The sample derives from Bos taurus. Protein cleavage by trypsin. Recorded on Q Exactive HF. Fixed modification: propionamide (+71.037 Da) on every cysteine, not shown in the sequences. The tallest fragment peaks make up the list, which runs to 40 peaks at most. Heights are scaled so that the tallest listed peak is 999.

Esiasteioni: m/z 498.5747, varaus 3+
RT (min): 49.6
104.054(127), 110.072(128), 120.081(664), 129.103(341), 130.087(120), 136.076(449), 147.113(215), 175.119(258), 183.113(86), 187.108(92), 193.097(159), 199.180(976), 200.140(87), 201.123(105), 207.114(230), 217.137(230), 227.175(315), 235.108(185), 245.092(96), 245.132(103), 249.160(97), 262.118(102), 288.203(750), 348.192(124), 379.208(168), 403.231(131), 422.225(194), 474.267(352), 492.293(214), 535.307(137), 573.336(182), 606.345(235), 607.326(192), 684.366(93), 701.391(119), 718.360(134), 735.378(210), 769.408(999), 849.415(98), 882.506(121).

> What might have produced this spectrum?
MLGQM[Oxidation]TDQVADLR (confidence 0.95)

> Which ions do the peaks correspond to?
  104.054 imm. M
  175.119 y(1)
  217.137 a(2)
  245.132 b(2)
  288.203 y(2)
  403.231 y(3)
  474.267 y(4)
  573.336 y(5)
  684.366 y(6)-NH3
  701.391 y(6)

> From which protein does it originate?
Vinculin (VCL, A0ABI0NNT6), residues 327 to 339.